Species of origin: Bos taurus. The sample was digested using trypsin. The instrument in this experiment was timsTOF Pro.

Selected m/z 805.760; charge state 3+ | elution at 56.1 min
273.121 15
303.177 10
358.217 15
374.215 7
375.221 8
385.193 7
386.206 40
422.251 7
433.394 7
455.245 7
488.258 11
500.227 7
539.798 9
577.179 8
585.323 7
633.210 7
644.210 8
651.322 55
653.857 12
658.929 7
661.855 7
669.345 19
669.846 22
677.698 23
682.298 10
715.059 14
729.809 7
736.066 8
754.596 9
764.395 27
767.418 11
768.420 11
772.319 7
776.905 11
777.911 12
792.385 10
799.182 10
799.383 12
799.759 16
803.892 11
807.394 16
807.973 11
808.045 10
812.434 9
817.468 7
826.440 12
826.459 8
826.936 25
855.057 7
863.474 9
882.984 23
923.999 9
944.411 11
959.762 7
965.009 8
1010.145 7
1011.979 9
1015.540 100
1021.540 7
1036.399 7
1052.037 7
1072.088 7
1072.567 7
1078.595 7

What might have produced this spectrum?
SGQLPSPSKPVPFTEVLYNAQR, probability 99%

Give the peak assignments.
1015.54 y18 2+; 651.32 y5; 386.21 b4; 764.40 y6; 882.98 b17 2+; 669.85 y11 2+ iso1; 669.35 y11 2+; 799.76 parent-H2O 3+; 273.12 b3; 715.06 y19 3+; 826.44 b16 2+; 776.91 b15 2+; 488.26 y4; 767.42 y13 2+; 303.18 y2; 539.80 b11 2+; 863.47 y7; 1021.54 b19 2+; 1072.09 y19 2+; 1078.60 b11; 374.22 y3; 661.86 b13 2+